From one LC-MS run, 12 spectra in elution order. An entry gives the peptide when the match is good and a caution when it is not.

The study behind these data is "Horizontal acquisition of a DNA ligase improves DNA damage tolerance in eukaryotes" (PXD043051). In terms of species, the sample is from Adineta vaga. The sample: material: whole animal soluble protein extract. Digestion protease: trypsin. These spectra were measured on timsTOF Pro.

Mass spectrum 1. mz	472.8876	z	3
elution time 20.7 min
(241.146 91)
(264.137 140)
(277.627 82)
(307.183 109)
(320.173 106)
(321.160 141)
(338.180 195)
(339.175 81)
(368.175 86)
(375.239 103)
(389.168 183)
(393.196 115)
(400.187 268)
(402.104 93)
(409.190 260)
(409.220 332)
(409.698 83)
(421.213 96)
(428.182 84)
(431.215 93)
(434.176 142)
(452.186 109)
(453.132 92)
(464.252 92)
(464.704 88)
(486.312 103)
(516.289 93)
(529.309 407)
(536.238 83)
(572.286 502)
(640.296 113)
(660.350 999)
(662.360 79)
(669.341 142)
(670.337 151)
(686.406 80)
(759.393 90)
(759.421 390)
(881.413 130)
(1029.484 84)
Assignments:
320.173  y2-H2O
321.160  y2-NH3
338.180  y2
368.175  y6-NH3 2+
389.168  b3
409.220  y3
536.238  b4
572.286  y4
640.296  y10 2+
669.341  y5
881.413  y7
Call: HHNFET[Dehydrated]PYAYR
How sure: 55%
Alternative assignments: HHNFE[Dehydrated]TPYAYR - 35%
The doubt is over which residue is modified.

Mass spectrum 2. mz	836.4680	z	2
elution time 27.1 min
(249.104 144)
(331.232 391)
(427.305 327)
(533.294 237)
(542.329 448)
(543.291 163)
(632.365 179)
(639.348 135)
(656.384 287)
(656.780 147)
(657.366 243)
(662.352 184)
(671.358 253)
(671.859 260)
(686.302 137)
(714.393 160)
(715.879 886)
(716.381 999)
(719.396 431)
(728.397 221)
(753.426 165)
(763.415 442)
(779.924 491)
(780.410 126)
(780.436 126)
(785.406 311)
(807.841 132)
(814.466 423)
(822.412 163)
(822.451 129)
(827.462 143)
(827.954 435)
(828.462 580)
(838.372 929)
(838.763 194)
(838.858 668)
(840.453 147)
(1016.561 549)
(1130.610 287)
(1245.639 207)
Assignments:
331.232  y3
427.305  b3
533.294  y5
542.329  b4
543.291  internal-KK[Carbamidomethyl]DN
632.365  y6
639.348  b5-NH3
656.384  b5
662.352  b12-H2O 2+
671.358  b12 2+
671.859  b12 2+ 13C
715.879  y13 2+
716.381  y13 2+ 13C
719.396  y7
753.426  b6
763.415  b14 2+
779.924  y14 2+
814.466  y8-H2O
822.451  b7-H2O
827.462  p-H2O 2+
827.954  p-NH3 2+
828.462  p-NH3 2+ 13C
840.453  b7
1016.561  y10
1130.610  y11
1245.639  y12
Call: IKK[Carbamidomethyl]DNPSLSVSDIAK
How sure: 70%

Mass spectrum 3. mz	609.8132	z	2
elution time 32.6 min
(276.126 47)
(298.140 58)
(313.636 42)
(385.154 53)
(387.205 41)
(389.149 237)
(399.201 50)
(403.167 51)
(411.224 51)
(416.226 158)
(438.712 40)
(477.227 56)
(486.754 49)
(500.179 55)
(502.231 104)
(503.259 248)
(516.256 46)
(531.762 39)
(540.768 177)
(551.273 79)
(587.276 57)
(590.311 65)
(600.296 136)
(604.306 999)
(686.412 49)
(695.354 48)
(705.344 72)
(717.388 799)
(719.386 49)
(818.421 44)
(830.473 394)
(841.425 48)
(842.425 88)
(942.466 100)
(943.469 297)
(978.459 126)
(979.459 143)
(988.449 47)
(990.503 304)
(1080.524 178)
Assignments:
385.154  internal-EC[Carbamidomethyl]L-H2O
387.205  internal-C[Carbamidomethyl]LL
389.149  b3
399.201  y4-NH3
403.167  internal-EC[Carbamidomethyl]L
416.226  y4
486.754  y9-H2O 2+
502.231  b4
503.259  y5
551.273  y10-H2O 2+
587.276  y6-NH3
604.306  y6
717.388  y7
830.473  y8
990.503  y9
Call: VEC[Carbamidomethyl]LLTSPSGR
How sure: 99%
Calculated monoisotopic mass: 1217.6074 Da
Residues the ladder does not order: V1-E2, P8-R11

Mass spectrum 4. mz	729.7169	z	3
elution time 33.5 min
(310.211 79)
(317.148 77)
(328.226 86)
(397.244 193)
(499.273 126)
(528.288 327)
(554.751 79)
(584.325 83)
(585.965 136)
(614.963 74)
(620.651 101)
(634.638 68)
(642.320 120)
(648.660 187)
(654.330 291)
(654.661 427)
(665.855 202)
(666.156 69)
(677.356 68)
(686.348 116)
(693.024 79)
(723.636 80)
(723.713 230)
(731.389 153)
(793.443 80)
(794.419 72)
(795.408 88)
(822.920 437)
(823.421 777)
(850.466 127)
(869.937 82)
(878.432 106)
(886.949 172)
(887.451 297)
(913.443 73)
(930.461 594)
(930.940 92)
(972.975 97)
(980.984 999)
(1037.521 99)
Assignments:
310.211  b3-H2O
317.148  internal-TSQ
328.226  b3
397.244  b4-H2O
499.273  y8 2+
528.288  y4
584.325  y10 2+
654.330  y17 3+
654.661  y17 3+ 13C
665.855  y11 2+
723.713  p-H2O 3+
793.443  y6
794.419  y13 2+
822.920  y14 2+
823.421  y14 2+ 13C
850.466  y7
869.937  b16-H2O 2+
878.432  y15-NH3 2+
886.949  y15 2+
887.451  y15 2+ 13C
930.461  y16 2+
980.984  y17 2+
1037.521  y18 2+
Call: LITSQGQEYAVFGHKPQQR
How sure: 99%
Calculated monoisotopic mass: 2186.1232 Da
Residues the ladder does not order: Q7-E8, A10-V11, H14-K15, P16-R19

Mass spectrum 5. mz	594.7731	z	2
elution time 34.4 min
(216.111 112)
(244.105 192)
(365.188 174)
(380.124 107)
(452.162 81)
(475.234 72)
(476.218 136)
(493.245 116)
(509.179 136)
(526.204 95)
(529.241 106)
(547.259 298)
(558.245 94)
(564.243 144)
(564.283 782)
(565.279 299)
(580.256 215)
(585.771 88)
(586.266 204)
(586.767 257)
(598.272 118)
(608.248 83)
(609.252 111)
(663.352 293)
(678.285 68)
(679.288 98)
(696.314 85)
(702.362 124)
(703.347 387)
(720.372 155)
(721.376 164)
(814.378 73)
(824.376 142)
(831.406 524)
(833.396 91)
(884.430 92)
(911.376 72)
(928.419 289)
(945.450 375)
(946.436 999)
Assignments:
216.111  a2
244.105  b2
365.188  y3
452.162  b4-NH3
475.234  y4-H2O
476.218  y4-NH3
493.245  y4
509.179  b5-NH3
526.204  b5
547.259  y5-NH3
564.283  y5
585.771  p-H2O 2+
586.266  p-NH3 2+
586.767  p-NH3 2+ 13C
608.248  b6-NH3
663.352  y6
679.288  b7-NH3
696.314  b7
702.362  y7-H2O
703.347  y7-NH3
720.372  y7
824.376  b8
831.406  y8-NH3
928.419  y9-NH3
945.450  y9
Call: GWD[Dehydrated]QGVAQMSK
How sure: 90%
Calculated monoisotopic mass: 1187.5393 Da
Residues the ladder does not order: G1-W2, D3-Q4, M9-K11

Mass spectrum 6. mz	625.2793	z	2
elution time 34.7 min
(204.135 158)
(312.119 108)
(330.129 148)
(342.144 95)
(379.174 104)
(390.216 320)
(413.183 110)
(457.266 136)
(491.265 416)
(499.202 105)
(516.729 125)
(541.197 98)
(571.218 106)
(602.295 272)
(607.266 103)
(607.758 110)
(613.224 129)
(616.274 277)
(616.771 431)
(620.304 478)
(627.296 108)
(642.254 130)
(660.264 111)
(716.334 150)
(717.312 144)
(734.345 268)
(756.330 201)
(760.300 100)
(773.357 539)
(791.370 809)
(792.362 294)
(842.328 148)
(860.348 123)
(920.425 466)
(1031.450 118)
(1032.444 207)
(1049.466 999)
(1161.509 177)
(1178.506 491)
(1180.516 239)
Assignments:
204.135  y2
312.119  b3-H2O
330.129  b3
390.216  y3
491.265  y4
516.729  y9-NH3 2+
602.295  y5
616.274  p-H2O 2+
616.771  p-NH3 2+
716.334  y6
756.330  y7-NH3
773.357  y7
842.328  b8-H2O
860.348  b8
920.425  y8
1031.450  y9-H2O
1032.444  y9-NH3
1049.466  y9
1178.506  y10
Call: AEEFGNE[Dehydrated]TWGK
How sure: 50%

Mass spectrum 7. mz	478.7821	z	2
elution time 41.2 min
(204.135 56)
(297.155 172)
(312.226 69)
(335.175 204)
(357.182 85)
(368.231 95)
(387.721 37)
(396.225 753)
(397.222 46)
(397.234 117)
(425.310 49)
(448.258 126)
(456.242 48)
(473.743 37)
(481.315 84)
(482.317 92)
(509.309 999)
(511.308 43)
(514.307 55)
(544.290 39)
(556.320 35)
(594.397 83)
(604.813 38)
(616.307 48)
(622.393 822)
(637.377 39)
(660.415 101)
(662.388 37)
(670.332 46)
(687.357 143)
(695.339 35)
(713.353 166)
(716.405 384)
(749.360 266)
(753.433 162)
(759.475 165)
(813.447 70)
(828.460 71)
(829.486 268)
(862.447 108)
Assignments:
204.135  y2
297.155  b3
312.226  internal-VVI
335.175  y3
368.231  a4
396.225  b4
425.310  internal-VVIL
448.258  y4
481.315  a5
509.309  b5
594.397  a6
622.393  b6
660.415  y6
753.433  b7
759.475  y7
Call: QS[Dehydrated]VVILMGK
How sure: 85%
Calculated monoisotopic mass: 955.5525 Da
Residues the ladder does not order: Q1-S2, G8-K9

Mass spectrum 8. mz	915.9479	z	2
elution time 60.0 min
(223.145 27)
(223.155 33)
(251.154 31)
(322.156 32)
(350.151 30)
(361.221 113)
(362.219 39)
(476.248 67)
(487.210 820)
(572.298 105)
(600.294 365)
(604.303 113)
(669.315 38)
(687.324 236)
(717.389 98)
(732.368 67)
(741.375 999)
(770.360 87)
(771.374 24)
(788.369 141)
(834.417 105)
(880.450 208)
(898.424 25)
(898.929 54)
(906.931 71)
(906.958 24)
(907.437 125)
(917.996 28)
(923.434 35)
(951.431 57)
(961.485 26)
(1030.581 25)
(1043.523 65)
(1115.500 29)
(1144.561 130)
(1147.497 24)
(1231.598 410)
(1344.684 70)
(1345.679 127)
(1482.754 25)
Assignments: nothing assigned
Call: unknown

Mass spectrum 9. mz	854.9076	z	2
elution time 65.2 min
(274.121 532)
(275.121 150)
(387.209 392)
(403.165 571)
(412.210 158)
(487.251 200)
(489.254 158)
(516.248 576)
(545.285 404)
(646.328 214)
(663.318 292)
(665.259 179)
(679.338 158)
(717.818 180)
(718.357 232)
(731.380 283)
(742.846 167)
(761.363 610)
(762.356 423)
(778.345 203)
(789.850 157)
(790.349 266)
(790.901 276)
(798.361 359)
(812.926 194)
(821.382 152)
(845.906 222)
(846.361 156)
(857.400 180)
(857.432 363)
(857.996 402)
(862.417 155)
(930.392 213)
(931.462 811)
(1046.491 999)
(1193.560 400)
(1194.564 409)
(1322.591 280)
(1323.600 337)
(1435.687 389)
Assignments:
274.121  b2
387.209  b3
403.165  internal-C[Carbamidomethyl]LE
516.248  b4
545.285  y4
646.328  y5
663.318  b5
718.357  y12 2+
761.363  y6
778.345  b6
789.850  y13-NH3 2+
790.349  y13-NH3 2+ 13C
798.361  y13 2+
845.906  p-H2O 2+
931.462  y8
1046.491  y9
1193.560  y10
1194.564  y10 13C
1322.591  y11
1323.600  y11 13C
1435.687  y12
Call: IC[Carbamidomethyl]LEFN[Deamidated]GIDTFHNK
How sure: 99%
Calculated monoisotopic mass: 1707.7927 Da
Residues the ladder does not order: G7-I8, F11-K14

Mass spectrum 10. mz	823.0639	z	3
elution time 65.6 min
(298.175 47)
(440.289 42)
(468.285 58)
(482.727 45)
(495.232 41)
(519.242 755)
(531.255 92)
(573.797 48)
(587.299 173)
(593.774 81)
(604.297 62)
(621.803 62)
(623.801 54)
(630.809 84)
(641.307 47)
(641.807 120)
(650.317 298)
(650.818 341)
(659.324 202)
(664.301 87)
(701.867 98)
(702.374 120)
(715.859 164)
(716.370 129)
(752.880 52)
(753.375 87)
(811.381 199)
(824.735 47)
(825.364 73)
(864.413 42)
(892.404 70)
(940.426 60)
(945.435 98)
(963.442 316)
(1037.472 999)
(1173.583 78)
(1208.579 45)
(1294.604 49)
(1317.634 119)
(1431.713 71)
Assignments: nothing assigned
Call: unassigned

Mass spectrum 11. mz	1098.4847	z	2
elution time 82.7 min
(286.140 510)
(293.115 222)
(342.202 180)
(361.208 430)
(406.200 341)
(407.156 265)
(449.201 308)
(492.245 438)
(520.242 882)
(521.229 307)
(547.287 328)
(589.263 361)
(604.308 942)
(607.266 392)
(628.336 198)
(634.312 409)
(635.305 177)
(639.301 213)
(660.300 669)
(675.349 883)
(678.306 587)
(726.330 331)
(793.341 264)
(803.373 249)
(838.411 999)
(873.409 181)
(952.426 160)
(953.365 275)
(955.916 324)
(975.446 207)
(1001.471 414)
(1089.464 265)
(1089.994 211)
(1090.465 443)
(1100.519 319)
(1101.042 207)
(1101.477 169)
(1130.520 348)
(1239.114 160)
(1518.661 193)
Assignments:
293.115  b2
406.200  b3
634.312  b5
639.301  y5
726.330  y6
873.409  y7
1089.464  p-NH3 2+
1101.477  y9
Call: YELLDWNC[Carbamidomethyl]NNFSDEFTK isolated at M+1
How sure: 85%
Calculated monoisotopic mass: 2193.9313 Da
Residues the ladder does not order: Y1-E2, L4-D5, W6-C8, D13-K17

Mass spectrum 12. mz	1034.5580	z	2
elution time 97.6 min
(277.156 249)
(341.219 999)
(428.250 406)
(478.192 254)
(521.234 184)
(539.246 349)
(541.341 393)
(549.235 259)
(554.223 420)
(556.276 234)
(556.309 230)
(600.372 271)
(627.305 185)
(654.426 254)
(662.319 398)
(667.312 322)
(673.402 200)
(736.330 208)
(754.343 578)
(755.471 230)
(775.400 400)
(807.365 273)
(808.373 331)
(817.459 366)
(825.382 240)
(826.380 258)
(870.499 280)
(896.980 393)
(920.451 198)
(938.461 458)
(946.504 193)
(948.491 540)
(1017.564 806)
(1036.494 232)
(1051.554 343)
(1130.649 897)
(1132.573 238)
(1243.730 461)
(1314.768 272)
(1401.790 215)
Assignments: nothing assigned
Call: not identified